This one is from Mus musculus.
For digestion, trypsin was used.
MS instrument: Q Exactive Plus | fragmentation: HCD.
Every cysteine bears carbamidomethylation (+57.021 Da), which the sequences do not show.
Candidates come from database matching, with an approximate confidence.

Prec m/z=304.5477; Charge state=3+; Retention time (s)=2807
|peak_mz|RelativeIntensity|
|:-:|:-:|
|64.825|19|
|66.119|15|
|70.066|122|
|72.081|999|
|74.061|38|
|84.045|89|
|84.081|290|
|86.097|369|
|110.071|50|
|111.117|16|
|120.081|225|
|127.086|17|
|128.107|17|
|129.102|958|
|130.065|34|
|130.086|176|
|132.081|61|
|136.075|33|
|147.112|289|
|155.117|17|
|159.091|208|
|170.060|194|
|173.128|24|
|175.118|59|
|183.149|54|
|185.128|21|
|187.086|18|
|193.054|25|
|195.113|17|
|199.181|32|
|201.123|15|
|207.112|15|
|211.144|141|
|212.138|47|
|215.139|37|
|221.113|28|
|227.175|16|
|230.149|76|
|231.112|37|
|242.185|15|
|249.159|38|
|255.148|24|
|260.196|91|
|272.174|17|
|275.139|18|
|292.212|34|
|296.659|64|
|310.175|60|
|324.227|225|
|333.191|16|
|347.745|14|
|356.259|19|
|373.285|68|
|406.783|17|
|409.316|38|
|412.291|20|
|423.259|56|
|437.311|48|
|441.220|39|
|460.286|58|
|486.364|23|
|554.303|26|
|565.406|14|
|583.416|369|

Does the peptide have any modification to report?
None.

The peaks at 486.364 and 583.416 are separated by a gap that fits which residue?
Observed difference: 97.052. Matching residue: proline (P). Residue mass: 97.053.

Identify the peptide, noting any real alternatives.
VTKPLLLK, firm, 99%

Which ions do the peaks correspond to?
70.066 immonium P
72.081 immonium V
74.061 y1++
84.081 immonium K-NH3
86.097 immonium L/I
129.102 y1-H2O+
130.086 y1-NH3+
147.112 y1+
173.128 a2+
183.149 int(PL-CO)
199.181 int(LL-CO)
201.123 b2+
211.144 int(PL)
212.138 int(TK-H2O)
227.175 int(LL)
230.149 int(TK)
242.185 y2-H2O+
260.196 y2+
292.212 y5++
324.227 int(PLL)
347.745 y6-NH3++
356.259 y6++
406.783 y7++
437.311 int(PLLL)
486.364 y4+
583.416 y5+

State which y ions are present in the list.
y1, y2, y4, y5, y6 and y7.

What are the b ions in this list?
b2.

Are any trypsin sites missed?
There are none.